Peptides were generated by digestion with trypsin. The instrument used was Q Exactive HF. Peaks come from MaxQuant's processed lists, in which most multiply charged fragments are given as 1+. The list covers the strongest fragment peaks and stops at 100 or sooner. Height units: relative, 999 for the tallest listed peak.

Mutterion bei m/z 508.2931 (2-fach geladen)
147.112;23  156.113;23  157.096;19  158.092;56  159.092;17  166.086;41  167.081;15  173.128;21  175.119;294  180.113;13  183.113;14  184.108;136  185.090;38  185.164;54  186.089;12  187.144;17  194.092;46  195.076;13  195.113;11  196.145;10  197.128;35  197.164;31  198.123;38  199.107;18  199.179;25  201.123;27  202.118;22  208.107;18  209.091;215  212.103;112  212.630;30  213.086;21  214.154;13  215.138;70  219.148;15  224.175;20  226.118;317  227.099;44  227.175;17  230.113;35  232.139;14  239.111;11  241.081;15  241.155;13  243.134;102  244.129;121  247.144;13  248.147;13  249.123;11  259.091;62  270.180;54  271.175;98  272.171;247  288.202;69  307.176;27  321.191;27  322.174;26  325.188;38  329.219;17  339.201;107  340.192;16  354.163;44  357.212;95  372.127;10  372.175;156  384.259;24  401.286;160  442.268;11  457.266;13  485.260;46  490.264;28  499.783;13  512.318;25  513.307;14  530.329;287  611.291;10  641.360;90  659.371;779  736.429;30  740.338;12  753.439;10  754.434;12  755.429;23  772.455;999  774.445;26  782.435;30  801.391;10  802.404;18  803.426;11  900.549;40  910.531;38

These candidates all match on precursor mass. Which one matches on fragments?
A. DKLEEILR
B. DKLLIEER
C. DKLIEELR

The answer is A, DKLEEILR.

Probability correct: 98%
Fragment annotation:
mz,ion
158.09,y1-NH3
175.12,y1
199.18,internal-IL-CO
215.14,internal-LE-CO
226.12,b2-H2O
227.10,b2-NH3
227.18,internal-IL
241.08,internal-EE-H2O
243.13,internal-LE
244.13,b2
259.09,internal-EE
271.18,y2-NH3
288.20,y2
329.22,a3
339.20,b3-H2O
354.16,internal-LEE-H2O
357.21,b3
372.18,internal-LEE
384.26,y3-NH3
401.29,y3
442.27,y7-NH3++
485.26,internal-LEEI
499.78,p-NH3++
512.32,y4-H2O
513.31,y4-NH3
530.33,y4
641.36,y5-H2O
659.37,y5
755.43,y6-NH3
772.46,y6
900.55,y7